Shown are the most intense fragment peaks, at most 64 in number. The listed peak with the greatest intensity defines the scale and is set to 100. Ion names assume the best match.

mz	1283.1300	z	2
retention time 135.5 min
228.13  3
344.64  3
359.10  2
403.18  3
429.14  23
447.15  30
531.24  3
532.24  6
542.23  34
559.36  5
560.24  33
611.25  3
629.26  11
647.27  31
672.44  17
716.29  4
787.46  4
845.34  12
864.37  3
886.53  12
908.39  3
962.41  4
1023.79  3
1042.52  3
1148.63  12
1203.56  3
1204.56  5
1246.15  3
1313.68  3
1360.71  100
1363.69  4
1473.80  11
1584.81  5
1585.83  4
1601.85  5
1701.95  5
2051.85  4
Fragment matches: int. SSEV (403.18), y5 (559.36), y6 (672.44), y7 (787.46), b8 (864.37), y8 (886.53), y10 (1148.63), y12 (1360.71), y13 (1473.80), y14-NH3 (1584.81), y14 (1601.85)
Sequence: QSMTLSSEVQIPDFDVDLGTILR via the M+1 peak
ID confidence: 80%
Could also be: Q(+0.98)SMTLSSEVQIPDFDVDLGTILR (5%)
Source protein: Apolipoprotein B-100 (APOB, P04114)
Location: 1056-1078
Taxon: Homo sapiens
Observed mass: 2564.245 Da (M+1 peak)

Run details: Organism: Homo sapiens. Recorded for this sample: material: erythroid cells differentiated from umbilical cord blood; fraction: SCX fraction 4; method: label-free, Q Exactive. The proteins were cleaved with trypsin. Fragmented using HCD.